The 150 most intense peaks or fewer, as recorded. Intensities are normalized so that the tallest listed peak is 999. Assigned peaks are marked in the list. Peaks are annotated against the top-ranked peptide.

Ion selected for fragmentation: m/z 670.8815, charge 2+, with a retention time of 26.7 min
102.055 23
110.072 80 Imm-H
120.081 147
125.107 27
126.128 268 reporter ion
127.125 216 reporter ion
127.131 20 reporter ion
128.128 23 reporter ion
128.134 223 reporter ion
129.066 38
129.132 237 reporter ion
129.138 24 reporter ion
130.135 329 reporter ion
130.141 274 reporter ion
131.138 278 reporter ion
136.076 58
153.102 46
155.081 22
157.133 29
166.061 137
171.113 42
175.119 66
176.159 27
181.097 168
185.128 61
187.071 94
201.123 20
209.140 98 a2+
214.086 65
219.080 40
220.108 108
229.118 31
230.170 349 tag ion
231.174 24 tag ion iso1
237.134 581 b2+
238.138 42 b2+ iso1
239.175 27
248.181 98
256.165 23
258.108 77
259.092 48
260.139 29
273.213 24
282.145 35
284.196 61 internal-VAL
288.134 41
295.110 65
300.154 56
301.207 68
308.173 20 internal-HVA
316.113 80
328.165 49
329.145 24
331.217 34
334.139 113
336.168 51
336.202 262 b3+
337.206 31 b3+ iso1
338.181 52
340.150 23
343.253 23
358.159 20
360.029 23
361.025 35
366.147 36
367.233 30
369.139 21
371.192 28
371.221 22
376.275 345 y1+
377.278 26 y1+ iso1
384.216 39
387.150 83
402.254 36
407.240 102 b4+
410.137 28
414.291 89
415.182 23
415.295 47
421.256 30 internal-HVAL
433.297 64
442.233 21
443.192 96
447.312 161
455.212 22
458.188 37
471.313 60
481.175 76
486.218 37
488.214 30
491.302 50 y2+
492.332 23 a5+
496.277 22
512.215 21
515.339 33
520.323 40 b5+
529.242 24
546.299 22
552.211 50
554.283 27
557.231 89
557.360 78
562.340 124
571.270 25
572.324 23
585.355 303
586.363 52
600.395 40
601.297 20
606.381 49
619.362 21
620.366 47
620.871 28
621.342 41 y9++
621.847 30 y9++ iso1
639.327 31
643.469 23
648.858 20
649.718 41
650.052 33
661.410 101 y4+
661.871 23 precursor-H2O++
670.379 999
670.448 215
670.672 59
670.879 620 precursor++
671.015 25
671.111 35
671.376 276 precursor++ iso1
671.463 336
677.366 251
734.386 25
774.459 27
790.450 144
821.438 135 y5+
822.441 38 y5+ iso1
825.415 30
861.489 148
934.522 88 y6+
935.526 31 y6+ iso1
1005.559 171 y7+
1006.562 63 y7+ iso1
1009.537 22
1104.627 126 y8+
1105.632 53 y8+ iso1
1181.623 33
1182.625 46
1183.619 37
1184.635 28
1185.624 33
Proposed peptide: VHVALC[Carbamidomethyl]GLDK[TMT6plex]
Est. probability: 0.99
Modified residues: carbamidomethylation on C6 and a TMT 6/10/11-plex tag on K10; Theoretical neutral mass: 1339.7485 Da; Precursor error: -0.0 ppm; Intensity explained: 45%; Bonds covered: 8 of 9; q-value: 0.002

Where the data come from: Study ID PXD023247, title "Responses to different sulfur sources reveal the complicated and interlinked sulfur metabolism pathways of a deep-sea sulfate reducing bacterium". Species of origin: Oceanidesulfovibrio marinus. Recorded for this sample: run type: fraction series; strain: CS1; material: cells. Cleaved with trypsin. The spectra come from Q Exactive Plus, and fragmentation was by HCD.